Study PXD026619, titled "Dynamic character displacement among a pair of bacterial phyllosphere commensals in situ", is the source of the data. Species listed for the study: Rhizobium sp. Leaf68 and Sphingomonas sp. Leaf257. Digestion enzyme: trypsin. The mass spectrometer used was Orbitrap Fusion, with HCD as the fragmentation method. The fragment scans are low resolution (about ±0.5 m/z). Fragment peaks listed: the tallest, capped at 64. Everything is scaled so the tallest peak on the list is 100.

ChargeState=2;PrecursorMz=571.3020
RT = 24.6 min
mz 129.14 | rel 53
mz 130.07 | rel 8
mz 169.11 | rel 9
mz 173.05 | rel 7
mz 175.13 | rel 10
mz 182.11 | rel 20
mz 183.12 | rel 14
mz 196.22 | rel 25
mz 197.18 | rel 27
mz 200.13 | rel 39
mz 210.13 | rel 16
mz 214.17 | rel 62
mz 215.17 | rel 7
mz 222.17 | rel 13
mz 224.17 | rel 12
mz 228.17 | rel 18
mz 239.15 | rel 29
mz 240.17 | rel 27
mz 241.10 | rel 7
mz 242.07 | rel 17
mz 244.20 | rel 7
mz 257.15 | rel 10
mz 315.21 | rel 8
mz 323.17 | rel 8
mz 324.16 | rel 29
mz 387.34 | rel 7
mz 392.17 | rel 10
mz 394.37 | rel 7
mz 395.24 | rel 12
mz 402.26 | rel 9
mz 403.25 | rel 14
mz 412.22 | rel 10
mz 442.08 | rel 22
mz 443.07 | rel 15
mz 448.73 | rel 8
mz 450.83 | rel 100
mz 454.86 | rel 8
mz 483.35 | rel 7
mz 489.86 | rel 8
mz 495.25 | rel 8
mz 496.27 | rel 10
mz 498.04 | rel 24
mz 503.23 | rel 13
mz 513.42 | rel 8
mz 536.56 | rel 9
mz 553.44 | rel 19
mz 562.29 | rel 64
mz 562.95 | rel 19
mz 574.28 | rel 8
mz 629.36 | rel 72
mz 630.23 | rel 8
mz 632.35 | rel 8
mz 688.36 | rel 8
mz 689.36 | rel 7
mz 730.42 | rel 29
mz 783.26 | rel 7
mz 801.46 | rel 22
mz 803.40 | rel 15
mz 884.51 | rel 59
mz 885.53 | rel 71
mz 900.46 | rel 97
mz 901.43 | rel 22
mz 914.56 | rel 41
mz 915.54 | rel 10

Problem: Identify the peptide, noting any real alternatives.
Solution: QIPGNETAVGR, probability 99%

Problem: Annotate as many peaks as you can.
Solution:
450.83 → y9++
900.46 → y9
562.29 → parent-H2O++
214.17 → a2
901.43 → y9 M+1
242.07 → b2
803.40 → y8
503.23 → y5
224.17 → b2-H2O
175.13 → y1
402.26 → y4
632.35 → y6
783.26 → a8

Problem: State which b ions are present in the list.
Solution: b2.

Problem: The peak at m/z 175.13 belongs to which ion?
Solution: That peak, m/z 175.13, is y1: the last residue (R), charge 1+.

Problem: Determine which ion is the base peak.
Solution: m/z 450.83 is due to y9++, that is, the last 9 residues (PGNETAVGR), charge 2+.

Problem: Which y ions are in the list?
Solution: y1, y4, y5, y6, y8 and y9.